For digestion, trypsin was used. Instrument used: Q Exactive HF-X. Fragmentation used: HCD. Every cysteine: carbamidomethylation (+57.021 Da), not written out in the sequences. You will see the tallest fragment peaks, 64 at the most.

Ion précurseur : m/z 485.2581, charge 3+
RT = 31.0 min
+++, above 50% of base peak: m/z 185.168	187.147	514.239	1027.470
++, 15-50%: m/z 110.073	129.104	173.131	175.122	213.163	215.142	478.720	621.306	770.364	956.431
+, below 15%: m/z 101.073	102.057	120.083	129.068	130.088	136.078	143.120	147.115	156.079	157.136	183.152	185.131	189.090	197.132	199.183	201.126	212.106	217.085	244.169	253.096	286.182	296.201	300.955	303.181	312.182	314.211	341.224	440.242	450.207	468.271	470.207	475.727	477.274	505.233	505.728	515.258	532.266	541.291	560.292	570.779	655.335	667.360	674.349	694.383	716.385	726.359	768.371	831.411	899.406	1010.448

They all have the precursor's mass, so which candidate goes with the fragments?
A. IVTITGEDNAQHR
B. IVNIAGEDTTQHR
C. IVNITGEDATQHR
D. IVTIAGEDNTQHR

D, namely IVTIAGEDNTQHR. b and y ions matched to peaks: 9 for A, 6 for B, 6 for C and 16 for D.

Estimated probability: 99%
Matched peaks:
* 175.122 = y1
* 312.182 = y2
* 440.242 = y3
* 541.291 = y4
* 655.335 = y5
* 770.364 = y6
* 899.406 = y7
* 450.207 = y7²⁺
* 956.431 = y8
* 478.720 = y8²⁺
* 1027.470 = y9
* 514.239 = y9²⁺
* 570.779 = y10²⁺
* 621.306 = y11²⁺
* 213.163 = b2
* 314.211 = b3
* 470.207 = y8-NH3²⁺
* 1010.448 = y9-NH3
* 505.233 = y9-H2O²⁺
* 505.728 = y9-NH3²⁺
* 296.201 = b3-H2O
* 185.168 = a2
* 129.068 = AG internal
* 157.136 = IA-CO internal
* 173.131 = VT-CO internal
* 185.131 = IA internal
* 187.147 = TI-CO internal
* 197.132 = TI-H2O internal
* 201.126 = VT internal
* 215.142 = TI internal
* 286.182 = TIA internal
* 101.073 = Q immonium
* 102.057 = E immonium
* 110.073 = H immonium